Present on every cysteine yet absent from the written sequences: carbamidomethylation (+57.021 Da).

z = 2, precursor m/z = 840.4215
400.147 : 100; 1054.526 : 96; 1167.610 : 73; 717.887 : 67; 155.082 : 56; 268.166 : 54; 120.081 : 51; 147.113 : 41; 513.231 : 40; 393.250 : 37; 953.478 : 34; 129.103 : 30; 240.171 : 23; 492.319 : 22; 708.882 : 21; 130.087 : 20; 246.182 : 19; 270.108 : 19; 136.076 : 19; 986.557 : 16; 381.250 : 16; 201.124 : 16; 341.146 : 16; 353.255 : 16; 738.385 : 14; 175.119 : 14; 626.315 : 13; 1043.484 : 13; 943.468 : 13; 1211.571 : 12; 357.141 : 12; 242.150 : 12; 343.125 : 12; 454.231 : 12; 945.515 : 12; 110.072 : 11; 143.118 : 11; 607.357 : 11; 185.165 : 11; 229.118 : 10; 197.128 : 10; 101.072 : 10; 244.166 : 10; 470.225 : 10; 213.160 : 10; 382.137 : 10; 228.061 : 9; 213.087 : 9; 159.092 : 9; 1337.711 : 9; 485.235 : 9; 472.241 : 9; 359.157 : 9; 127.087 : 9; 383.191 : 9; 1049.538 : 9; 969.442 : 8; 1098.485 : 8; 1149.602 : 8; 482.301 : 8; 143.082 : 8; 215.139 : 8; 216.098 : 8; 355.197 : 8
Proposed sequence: [Carbamyl]-SDPGLLTNTMDVFVK
How sure: 99%
PTMs: carbamylation on the N-terminus
Elemental formula: C73H118N18O25S
Precursor mass error: +2.9 ppm
Matched intensity: 72%
Backbone bonds with an ion: 11 of 14
Protein: DNA-dependent protein kinase catalytic subunit (PRKDC, P78527)
Location: 3993-4007
Species: Homo sapiens
Precursor neutral mass: 1678.828 Da
Stretches of unproven order: S1-D2, N8-T9, M10-D11
Annotated peaks: y1 at 147.113, y2 at 246.182, y3 at 393.250, y4 at 492.319, y6 at 738.385, y8 at 953.478, y9 at 1054.526, y10 at 1167.610, y12 at 1337.711, y13++ at 717.887, b3 at 343.125, b4 at 400.147, b5 at 513.231, b6 at 626.315, y1-H2O at 129.103, y1-NH3 at 130.087, y10-H2O at 1149.602, y13-H2O++ at 708.882, b2-H2O at 228.061, b4-H2O at 382.137, a5 at 485.235, internal PG-CO at 127.087, internal PG at 155.082, internal LT-H2O at 197.128, internal DP at 213.087, internal LT at 215.139, internal TN at 216.098, internal PGL at 268.166, internal DPG at 270.108, internal PGLL at 381.250, internal DPGL at 383.191, internal PGLLT at 482.301, imm(F) at 120.081

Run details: The sample was obtained from Homo sapiens. Conditions of this sample: material: cell line; strain: SNU119. Protease for the digest: trypsin. Spectra were acquired by HCD fragmentation.